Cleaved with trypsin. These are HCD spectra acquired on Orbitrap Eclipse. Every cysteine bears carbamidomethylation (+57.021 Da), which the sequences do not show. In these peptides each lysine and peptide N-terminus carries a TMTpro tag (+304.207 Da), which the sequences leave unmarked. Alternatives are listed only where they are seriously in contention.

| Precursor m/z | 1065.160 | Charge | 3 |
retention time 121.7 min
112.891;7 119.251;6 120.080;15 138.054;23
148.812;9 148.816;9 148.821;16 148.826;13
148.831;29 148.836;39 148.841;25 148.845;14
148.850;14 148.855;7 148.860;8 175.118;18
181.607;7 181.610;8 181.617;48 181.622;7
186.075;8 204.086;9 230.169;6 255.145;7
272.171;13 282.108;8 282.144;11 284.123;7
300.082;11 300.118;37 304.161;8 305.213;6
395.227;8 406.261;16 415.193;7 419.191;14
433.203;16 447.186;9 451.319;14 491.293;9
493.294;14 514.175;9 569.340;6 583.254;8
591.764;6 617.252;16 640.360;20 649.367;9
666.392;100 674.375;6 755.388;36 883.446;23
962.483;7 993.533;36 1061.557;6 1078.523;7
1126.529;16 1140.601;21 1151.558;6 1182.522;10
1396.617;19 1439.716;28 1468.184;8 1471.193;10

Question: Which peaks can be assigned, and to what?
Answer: {"175.118": "y1", "272.171": "y2", "569.340": "y5", "666.392": "y6", "993.533": "y9", "1140.601": "y10", "1439.716": "y13", "406.261": "b1", "493.294": "b2", "640.360": "b3", "755.388": "b4", "883.446": "b5", "255.145": "y2-NH3", "649.367": "y6-NH3", "1182.522": "b8-H3PO4", "1396.617": "b10-H3PO4", "282.108": "PSD-H2O internal", "282.144": "PPS internal", "300.118": "PSD internal", "395.227": "PPSL internal", "447.186": "FPSD internal", "120.080": "imm F", "305.213": "cleaved tag"}

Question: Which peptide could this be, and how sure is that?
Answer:
- TSFDQDS[+79.9663]DVDIFPSDFPTEPPSLPR (99%)

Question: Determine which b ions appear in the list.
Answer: b1, b2, b3, b4 and b5.

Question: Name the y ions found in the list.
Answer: y1, y2, y5, y6, y9, y10 and y13.

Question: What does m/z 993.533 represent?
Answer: The ion y9 accounts for m/z 993.533: the last 9 residues (PTEPPSLPR), charge 1+.